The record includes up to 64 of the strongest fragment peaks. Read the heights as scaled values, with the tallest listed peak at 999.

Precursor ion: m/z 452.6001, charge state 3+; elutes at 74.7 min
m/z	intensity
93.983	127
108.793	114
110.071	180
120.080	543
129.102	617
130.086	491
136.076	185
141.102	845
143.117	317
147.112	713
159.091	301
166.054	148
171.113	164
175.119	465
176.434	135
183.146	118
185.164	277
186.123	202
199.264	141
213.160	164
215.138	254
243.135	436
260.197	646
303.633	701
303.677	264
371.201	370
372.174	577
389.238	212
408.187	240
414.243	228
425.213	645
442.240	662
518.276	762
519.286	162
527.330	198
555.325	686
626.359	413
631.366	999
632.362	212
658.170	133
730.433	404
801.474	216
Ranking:
* K[+57.0215]NAAIAVLEELK | 0.45
* [+57.0215]-KNAAIAVLEELK | 0.45
Positional isomers that this scan does not fully resolve.
Protein: Double-stranded RNA-binding protein Staufen homolog 1 (STAU1, O95793) | Location: 239-250 | Precursor neutral mass: 1354.778 Da
Fragment annotation under the best match:
129.102 → y1-18
130.086 → y1-17
143.117 → internal AV-28
147.112 → y1
171.113 → internal AV
185.164 → internal VL-28
213.160 → internal VL
215.138 → internal LE-28
243.135 → internal LE
260.197 → y2
371.201 → b3
372.174 → internal LEE
389.238 → y3
414.243 → a4
425.213 → b4-17
442.240 → b4
518.276 → y4
527.330 → a5
555.325 → b5
626.359 → b6
631.366 → y5
730.433 → y6
801.474 → y7

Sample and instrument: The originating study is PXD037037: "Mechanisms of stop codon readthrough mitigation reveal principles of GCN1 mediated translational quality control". The study covers Caenorhabditis elegans and Homo sapiens. Peptides were produced with trypsin as the protease. The measurements used Q Exactive HF as the mass spectrometer and HCD for fragmentation.